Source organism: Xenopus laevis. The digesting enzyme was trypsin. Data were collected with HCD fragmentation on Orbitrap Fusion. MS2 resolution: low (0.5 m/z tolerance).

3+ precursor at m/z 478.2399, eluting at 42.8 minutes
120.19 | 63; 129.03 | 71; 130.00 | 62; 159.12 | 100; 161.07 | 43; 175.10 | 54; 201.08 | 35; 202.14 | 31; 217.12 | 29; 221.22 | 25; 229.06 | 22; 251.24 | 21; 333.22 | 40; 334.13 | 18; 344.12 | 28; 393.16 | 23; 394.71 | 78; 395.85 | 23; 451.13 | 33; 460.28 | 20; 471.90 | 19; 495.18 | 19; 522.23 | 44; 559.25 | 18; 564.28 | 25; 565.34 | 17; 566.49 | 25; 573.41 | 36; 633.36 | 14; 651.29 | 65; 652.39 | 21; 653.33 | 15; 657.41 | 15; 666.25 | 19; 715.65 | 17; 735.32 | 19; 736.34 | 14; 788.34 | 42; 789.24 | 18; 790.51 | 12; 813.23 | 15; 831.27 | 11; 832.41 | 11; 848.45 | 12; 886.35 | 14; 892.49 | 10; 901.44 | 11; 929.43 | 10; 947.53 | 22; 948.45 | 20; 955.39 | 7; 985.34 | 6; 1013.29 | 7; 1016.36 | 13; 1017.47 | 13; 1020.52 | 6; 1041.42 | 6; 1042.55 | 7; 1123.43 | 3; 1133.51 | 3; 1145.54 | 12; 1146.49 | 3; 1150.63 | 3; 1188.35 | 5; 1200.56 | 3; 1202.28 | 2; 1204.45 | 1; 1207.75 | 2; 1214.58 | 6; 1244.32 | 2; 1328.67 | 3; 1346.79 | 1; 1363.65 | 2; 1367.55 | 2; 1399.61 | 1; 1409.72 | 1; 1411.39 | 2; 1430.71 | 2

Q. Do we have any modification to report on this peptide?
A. No, none.

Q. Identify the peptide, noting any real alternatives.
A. TSVEDIHEFSIR - firm, 98%

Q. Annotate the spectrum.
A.
- immonium F, 120.19
- a2, 161.07
- y1, 175.10
- y6^2, 394.71
- y7^2, 451.13
- y4, 522.23
- b10-H2O^2 or y9-H2O^2, 564.28
- y9^2 or b10^2, 573.41
- y5-H2O, 633.36
- y5, 651.29
- y5 isotope, 652.39
- y11-H2O^2, 657.41
- y11^2, 666.25
- y6, 788.34
- y6 isotope, 789.24
- y7, 901.44
- y8, 1016.36
- y9 or b10, 1145.54

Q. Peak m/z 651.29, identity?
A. The ion y5 gives the peak at m/z 651.29; it corresponds to the last 5 residues (EFSIR), charge 1+.

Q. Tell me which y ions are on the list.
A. y1, y4, y5, y6, y7, y8 and y11.

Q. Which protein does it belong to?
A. Protein FAM114A2 (XELAEV_18019985mg, A0A974D6Y5), residues 372 to 383 (shared; other genes: 1).